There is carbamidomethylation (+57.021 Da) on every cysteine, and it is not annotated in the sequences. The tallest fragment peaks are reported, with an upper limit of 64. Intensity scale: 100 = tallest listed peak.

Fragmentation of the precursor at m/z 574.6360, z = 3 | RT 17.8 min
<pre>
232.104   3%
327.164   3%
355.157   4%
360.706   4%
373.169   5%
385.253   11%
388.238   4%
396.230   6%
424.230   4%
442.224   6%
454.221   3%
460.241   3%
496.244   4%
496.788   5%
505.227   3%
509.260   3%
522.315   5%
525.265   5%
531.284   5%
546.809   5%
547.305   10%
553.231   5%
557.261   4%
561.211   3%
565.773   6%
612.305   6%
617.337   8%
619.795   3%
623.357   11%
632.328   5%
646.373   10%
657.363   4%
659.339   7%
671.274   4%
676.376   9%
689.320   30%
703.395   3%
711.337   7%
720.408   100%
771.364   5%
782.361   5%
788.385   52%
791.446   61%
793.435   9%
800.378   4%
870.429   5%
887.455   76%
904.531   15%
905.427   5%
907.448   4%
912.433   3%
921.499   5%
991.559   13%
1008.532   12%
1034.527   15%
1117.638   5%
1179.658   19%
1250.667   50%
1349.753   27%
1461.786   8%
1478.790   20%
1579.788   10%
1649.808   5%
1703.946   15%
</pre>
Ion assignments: {"720.408": "y6", "791.446": "y7", "1250.667": "y12", "1349.753": "y13", "1478.790": "y14", "1179.658": "y11", "904.531": "y8", "991.559": "y9", "385.253": "y3", "623.357": "y5", "617.337": "y12-NH3 2+", "396.230": "y7 2+", "612.305": "b7-H2O", "525.265": "b6-H2O", "546.809": "y10 2+", "373.169": "b4", "522.315": "y4", "360.706": "y6 2+", "355.157": "b4-H2O", "800.378": "b9-H2O", "454.221": "b5-H2O", "703.395": "y6-NH3"}
Assignment: AATEVASTSLAPTHPIR
Certainty: 0.99
Modified residues: none; Molecular formula: C74H124N22O25; Theoretical neutral mass: 1720.9108 Da; Matched intensity: 50%; Protein match: 14-3-3 domain-containing protein (PDIGIT_LOCUS12876, A0A9W4UN16); Location: 153-169; Species: Periconia digitata

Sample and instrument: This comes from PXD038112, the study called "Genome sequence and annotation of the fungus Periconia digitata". The sample was sourced from Periconia digitata. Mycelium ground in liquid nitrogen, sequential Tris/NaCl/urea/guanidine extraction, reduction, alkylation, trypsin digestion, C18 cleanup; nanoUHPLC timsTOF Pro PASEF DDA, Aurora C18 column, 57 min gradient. Conditions of this sample: strain: Y3 (CNCM I-4278); material: mycelium. Cleavage enzyme: trypsin. The experiment used timsTOF Pro as its mass spectrometer.